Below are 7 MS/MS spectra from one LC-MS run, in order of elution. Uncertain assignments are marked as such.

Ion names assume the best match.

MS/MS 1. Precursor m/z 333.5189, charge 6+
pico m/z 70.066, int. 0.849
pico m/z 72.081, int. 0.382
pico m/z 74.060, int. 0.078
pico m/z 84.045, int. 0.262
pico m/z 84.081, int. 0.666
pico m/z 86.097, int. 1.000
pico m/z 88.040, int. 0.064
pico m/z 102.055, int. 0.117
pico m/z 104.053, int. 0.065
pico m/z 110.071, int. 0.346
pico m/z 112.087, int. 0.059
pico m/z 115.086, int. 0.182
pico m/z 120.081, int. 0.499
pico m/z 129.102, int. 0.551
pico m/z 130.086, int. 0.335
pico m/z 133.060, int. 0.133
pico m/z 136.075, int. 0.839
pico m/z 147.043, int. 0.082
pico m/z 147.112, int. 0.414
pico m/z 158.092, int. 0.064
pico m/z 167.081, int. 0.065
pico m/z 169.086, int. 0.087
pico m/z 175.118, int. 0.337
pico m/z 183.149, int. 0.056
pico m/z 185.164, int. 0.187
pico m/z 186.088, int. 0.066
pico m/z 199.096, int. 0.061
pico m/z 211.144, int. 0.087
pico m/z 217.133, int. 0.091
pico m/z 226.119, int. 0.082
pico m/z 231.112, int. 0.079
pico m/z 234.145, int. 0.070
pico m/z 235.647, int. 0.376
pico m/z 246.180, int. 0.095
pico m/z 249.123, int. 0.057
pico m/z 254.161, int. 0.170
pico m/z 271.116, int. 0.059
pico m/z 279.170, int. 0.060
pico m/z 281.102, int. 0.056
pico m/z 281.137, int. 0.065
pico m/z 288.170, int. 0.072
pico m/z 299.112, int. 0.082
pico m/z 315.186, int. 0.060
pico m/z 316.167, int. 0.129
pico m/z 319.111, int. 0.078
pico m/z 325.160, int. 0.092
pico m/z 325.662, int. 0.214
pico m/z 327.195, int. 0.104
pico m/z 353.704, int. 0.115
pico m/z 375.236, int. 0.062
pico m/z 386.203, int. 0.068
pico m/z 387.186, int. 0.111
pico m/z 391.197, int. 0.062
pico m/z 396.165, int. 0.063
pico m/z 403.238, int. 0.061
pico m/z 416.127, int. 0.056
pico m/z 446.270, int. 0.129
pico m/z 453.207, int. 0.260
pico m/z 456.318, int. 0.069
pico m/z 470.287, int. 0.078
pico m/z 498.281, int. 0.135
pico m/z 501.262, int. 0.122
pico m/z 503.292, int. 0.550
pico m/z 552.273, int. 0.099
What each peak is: -
Suggested sequence: no reliable match

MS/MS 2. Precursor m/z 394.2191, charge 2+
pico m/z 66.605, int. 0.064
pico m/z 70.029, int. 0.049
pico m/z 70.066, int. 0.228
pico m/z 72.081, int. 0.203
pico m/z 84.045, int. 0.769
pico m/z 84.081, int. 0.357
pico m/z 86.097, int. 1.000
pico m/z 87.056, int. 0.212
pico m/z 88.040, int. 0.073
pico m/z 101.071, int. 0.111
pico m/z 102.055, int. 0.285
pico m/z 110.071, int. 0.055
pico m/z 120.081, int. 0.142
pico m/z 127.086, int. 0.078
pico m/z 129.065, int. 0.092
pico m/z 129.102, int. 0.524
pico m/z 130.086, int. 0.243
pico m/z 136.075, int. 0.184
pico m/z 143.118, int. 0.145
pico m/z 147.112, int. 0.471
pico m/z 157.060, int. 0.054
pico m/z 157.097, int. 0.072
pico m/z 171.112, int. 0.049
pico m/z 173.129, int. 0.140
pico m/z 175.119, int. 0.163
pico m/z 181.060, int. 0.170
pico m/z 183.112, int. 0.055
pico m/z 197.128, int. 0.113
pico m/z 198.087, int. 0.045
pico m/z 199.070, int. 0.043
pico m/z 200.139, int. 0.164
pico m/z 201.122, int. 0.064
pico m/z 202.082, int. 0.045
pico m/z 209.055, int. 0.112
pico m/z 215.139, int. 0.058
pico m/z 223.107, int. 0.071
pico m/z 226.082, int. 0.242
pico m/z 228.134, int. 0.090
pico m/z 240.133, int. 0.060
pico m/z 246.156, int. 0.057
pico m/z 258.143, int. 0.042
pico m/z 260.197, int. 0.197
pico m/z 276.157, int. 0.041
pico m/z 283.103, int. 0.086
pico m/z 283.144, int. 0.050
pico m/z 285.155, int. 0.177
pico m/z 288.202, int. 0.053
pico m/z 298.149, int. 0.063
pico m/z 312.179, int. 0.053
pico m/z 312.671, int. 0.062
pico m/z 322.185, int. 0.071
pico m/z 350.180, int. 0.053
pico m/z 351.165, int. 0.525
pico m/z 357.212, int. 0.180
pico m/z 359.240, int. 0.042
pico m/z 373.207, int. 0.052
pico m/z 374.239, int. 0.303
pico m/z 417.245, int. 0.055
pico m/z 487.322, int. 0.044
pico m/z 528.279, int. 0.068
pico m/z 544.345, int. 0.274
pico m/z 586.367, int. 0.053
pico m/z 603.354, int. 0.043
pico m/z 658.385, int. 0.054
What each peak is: 84.045 -> imm. E-H2O | 84.081 -> imm. K-NH3 | 86.097 -> imm. L/I | 87.056 -> imm. N | 102.055 -> a1 | 129.102 -> y1-H2O | 130.086 -> y1-NH3 | 147.112 -> y1 | 226.082 -> b2-H2O | 260.197 -> y2 | 283.103 -> b3-H2O | 285.155 -> int NGL | 357.212 -> y3-NH3 | 374.239 -> y3 | 487.322 -> y4 | 544.345 -> y5 | 658.385 -> y6
Suggested sequence: ENGLNIK (confidence 98%)
Mass error: +0.1 ppm

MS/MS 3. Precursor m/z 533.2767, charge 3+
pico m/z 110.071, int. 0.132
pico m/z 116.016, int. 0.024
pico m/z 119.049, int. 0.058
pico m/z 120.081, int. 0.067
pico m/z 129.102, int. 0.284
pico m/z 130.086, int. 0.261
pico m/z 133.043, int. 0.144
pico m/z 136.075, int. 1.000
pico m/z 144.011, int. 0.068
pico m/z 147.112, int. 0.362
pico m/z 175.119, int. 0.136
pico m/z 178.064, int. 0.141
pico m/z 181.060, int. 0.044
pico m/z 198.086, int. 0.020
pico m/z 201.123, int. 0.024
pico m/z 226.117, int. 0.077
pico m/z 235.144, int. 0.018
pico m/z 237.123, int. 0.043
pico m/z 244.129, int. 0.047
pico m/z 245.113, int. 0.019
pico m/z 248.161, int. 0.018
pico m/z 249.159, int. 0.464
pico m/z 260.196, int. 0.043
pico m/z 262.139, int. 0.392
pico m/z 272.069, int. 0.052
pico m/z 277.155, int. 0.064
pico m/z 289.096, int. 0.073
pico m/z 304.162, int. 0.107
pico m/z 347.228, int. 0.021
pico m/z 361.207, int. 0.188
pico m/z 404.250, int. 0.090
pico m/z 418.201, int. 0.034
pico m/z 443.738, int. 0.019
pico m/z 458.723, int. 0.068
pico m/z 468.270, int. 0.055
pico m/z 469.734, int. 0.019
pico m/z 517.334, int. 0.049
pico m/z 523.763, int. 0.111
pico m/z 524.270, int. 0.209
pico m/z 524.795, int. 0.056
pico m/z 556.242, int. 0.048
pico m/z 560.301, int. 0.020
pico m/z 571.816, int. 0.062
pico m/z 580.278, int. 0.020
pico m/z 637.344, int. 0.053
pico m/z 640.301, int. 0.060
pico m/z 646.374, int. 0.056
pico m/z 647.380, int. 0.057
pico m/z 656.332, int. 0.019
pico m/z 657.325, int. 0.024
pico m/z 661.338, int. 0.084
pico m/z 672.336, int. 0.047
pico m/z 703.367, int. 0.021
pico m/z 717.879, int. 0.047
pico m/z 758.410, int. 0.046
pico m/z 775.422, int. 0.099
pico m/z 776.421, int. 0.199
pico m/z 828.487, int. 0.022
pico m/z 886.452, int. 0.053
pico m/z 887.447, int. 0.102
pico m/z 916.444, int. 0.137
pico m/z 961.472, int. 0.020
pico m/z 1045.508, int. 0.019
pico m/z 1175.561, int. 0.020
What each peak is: -
Suggested sequence: no confident match
A peptide near this m/z would explain some peaks: C(+57.02)QEELGSLK (2+, m/z 532.26): 147.112 -> y1 | 260.196 -> y2 | 289.096 -> b2 | 347.228 -> y3 | 404.250 -> y4 | 517.334 -> y5 | 646.374 -> y6 | 775.422 -> y7

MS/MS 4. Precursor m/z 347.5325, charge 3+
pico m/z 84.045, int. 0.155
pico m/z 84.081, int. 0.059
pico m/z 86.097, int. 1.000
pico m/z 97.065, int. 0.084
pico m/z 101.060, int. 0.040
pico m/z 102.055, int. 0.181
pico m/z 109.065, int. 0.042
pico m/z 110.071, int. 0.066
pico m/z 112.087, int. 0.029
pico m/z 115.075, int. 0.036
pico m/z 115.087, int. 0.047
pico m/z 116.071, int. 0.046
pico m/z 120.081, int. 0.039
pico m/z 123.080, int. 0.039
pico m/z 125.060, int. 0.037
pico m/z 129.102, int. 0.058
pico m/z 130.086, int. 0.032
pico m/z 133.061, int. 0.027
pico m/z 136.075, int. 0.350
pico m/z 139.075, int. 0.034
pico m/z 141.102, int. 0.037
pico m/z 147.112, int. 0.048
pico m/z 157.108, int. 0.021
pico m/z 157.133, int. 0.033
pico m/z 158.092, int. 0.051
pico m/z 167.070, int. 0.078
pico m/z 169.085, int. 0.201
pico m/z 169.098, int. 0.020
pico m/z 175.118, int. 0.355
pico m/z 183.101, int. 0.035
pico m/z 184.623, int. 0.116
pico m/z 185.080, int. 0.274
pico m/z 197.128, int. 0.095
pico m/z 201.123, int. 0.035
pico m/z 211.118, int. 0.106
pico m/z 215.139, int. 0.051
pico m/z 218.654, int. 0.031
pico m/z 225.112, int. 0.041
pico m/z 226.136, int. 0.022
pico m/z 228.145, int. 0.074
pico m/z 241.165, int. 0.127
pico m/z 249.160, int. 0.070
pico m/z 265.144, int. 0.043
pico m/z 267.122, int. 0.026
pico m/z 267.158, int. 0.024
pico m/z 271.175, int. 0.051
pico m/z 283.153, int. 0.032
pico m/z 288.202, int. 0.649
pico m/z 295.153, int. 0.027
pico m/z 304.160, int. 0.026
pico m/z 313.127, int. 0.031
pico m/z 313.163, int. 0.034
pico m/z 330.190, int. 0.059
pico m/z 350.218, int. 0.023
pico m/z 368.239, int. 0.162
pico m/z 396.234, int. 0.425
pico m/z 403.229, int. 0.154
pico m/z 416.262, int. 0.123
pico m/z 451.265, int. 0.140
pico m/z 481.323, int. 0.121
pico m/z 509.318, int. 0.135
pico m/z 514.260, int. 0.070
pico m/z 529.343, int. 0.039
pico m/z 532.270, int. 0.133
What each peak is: 84.045 -> imm. E-H2O | 86.097 -> imm. L/I | 102.055 -> imm. E | 112.087 -> imm. R-NH3 | 141.102 -> int PA-CO | 157.108 -> y1-H2O | 158.092 -> y1-NH3 | 169.098 -> int PA | 175.118 -> y1 | 211.118 -> b2-NH3 | 228.145 -> b2 | 271.175 -> y2-NH3 | 288.202 -> y2 | 368.239 -> a4 | 396.234 -> b4 | 403.229 -> y3 | 481.323 -> a5 | 509.318 -> b5 | 514.260 -> y4-H2O | 532.270 -> y4
Suggested sequence: ARPALEDLR (confidence 95%)
Mass error: -1.7 ppm

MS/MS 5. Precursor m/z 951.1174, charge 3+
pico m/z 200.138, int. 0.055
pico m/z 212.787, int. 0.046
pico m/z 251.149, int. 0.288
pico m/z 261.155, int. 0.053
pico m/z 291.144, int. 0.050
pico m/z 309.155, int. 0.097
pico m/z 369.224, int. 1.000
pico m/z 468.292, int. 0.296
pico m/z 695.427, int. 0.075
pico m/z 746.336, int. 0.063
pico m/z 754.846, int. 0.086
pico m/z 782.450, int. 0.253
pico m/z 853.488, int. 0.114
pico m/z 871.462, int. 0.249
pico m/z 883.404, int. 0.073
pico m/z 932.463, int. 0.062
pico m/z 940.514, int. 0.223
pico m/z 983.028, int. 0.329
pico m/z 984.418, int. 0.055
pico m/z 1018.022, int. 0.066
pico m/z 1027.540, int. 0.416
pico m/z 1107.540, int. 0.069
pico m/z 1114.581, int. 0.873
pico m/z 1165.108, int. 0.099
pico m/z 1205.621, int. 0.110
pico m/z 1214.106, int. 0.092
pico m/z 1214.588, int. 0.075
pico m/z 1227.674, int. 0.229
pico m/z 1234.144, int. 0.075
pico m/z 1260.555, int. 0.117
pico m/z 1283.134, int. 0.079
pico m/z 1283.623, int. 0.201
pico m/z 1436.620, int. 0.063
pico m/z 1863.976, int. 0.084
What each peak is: -
Suggested sequence: no confident match

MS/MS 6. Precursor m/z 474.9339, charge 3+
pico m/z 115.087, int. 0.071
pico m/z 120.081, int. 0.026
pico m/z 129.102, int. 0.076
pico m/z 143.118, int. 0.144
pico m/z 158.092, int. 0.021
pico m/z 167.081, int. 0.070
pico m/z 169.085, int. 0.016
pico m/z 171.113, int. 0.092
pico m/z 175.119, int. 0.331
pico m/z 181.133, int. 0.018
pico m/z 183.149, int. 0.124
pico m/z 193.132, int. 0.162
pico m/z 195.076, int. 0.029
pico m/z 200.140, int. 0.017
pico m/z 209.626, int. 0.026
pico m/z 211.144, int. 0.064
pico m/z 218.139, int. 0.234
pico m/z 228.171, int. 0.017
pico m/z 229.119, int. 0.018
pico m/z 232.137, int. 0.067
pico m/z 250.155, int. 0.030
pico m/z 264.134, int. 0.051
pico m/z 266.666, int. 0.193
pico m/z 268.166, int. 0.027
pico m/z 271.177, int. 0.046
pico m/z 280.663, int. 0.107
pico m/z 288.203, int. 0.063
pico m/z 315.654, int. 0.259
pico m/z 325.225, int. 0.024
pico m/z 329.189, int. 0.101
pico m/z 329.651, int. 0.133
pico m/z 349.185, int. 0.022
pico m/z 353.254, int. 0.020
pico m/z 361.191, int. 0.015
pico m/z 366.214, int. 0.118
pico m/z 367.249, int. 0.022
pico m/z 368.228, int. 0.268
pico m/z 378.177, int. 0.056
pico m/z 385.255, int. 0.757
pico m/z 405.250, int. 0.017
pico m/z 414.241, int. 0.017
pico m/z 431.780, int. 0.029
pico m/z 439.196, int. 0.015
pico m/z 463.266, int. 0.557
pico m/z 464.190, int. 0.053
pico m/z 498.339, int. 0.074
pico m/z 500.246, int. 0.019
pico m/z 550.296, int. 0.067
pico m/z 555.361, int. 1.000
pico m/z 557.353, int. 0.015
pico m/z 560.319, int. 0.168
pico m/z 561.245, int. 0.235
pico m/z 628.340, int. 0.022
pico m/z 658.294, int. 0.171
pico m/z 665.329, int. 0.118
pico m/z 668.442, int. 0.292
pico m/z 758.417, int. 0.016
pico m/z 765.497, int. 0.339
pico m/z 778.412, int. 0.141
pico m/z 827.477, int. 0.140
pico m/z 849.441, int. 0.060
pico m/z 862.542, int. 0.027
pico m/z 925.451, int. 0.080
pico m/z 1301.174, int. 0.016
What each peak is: -
Suggested sequence: not identified

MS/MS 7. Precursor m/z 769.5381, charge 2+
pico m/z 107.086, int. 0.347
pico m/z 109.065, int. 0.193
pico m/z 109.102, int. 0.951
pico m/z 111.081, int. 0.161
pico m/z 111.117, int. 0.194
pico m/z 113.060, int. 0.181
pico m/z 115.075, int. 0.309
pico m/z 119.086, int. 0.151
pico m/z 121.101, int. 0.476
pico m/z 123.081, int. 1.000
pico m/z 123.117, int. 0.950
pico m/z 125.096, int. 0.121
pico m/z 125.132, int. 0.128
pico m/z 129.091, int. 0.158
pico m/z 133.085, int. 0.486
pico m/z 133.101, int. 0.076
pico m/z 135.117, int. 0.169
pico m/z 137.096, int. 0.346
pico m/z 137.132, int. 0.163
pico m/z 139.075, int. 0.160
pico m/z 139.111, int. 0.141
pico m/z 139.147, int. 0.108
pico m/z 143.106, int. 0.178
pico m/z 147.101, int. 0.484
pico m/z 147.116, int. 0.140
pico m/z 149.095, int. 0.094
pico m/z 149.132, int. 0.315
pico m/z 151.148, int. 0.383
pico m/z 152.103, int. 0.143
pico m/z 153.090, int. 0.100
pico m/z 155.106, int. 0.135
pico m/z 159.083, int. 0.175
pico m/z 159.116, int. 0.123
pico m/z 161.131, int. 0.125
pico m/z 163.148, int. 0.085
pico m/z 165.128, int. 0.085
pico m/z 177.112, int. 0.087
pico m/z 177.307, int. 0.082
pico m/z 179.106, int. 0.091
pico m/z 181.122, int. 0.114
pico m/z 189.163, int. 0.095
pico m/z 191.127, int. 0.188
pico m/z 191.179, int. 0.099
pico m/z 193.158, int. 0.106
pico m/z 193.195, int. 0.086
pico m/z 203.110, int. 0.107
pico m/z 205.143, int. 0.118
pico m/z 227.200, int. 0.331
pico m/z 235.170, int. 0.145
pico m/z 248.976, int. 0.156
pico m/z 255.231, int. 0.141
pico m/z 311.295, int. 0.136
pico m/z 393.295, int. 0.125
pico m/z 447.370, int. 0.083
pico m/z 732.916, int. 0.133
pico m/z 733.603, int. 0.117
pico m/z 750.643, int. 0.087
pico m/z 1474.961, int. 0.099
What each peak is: -
Suggested sequence: no confident match

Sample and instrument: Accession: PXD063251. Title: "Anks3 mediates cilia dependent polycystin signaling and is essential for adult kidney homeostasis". Source species: Mus musculus. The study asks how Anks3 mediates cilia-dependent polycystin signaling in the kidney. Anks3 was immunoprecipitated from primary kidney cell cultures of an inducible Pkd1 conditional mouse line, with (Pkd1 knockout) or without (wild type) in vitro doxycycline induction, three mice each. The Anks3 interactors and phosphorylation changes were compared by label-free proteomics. Protease for the digest: trypsin. Acquisition was done on Q Exactive Plus.